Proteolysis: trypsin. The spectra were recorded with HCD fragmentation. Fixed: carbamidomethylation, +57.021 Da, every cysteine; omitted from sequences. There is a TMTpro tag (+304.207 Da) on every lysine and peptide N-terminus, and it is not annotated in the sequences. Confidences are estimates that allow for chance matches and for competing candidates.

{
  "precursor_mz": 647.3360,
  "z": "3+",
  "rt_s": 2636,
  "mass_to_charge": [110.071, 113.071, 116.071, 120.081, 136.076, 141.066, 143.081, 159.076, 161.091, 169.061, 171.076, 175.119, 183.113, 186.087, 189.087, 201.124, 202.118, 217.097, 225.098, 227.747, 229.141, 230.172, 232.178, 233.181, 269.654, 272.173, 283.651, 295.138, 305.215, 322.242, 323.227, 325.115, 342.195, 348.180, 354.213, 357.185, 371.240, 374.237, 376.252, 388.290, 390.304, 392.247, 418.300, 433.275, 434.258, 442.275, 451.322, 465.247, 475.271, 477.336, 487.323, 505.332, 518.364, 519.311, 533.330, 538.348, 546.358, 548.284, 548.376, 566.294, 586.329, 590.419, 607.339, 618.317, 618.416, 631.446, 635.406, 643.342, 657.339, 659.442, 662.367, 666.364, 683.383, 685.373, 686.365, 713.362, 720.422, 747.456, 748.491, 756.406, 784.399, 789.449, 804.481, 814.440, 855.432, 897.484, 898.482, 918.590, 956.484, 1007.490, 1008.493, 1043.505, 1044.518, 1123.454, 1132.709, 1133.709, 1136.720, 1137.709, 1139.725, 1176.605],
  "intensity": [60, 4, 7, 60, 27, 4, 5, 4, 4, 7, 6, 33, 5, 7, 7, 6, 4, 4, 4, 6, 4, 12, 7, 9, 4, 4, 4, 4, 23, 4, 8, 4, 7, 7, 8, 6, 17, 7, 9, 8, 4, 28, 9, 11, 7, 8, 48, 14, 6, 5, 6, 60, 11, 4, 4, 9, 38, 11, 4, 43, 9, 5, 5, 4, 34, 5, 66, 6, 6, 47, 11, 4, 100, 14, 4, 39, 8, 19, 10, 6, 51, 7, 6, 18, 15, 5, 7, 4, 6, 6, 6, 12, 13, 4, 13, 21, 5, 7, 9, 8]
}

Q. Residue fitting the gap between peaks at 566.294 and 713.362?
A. The residue mass of phenylalanine (F) is 147.068, which matches the gap of 147.068.

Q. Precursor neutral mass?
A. Neutral mass: 1938.986 Da; formula: (m/z − 1.00728) × 3.

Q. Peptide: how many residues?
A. The peptide is 15 residues long.

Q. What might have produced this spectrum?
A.
  CTFALSTGDPSQPVR [very high, 99%]

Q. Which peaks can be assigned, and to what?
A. 120.081: immonium F, 175.119: y1, 305.215: intact tag, 342.195: y6²⁺, 354.213: y3-NH3, 371.240: y3, 465.247: b1, 548.284: b2-H2O, 566.294: b2, 586.329: y5, 666.364: y6-NH3, 683.383: y6, 685.373: a3, 713.362: b3, 756.406: a4, 784.399: b4, 855.432: y8, 897.484: b5, 956.484: y9, 1043.505: y10